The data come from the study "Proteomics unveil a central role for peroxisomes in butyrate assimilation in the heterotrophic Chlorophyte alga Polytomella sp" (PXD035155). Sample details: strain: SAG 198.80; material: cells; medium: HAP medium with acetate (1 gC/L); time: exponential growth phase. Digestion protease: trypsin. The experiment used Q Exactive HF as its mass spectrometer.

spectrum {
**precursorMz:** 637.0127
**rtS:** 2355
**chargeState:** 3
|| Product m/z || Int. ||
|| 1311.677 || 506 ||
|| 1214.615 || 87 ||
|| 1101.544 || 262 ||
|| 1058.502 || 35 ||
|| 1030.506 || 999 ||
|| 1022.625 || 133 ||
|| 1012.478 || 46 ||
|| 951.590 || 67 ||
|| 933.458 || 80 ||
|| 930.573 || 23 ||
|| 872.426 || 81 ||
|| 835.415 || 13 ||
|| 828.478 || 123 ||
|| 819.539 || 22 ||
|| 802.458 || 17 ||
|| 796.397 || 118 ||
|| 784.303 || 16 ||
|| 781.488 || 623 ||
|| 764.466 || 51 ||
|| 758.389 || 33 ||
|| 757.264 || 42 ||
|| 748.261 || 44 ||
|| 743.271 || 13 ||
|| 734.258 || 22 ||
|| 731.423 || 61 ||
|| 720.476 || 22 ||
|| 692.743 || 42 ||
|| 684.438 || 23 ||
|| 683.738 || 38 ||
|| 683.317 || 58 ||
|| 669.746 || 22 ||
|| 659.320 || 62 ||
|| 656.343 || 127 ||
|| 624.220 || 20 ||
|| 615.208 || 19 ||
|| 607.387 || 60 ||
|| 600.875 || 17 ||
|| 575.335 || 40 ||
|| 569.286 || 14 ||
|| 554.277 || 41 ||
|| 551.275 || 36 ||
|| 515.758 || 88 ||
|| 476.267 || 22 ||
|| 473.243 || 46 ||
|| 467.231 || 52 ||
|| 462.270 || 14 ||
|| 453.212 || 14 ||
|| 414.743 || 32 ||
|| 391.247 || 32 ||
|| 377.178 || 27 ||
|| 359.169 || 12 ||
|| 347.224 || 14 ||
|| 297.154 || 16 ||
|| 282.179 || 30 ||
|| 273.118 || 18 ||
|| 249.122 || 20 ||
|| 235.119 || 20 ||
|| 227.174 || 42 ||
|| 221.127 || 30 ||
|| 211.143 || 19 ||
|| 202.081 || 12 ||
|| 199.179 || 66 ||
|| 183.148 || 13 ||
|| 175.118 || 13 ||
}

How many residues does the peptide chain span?
It contains 18 residues.

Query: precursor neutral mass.
1908.016 Da, where the mass equals 3 times (m/z − 1.00728).

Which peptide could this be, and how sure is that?
IIVSGGAPLAPHIETFMR - secure, 99%

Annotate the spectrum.
175.118 -> y1 | 183.148 -> internal PL-CO | 199.179 -> a2 | 202.081 -> internal SGG | 211.143 -> internal PL | 221.127 -> internal TF-CO | 227.174 -> b2 | 235.119 -> internal PH | 249.122 -> internal TF | 273.118 -> internal SGGA | 282.179 -> internal APL | 467.231 -> y7++ | 515.758 -> y8++ | 551.275 -> y9++ | 554.277 -> y4 | 656.343 -> y11++ | 683.317 -> y5 | 796.397 -> y6 | 933.458 -> y7 | 1030.506 -> y8 | 1101.544 -> y9 | 1311.677 -> y11

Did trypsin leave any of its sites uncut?
It has none.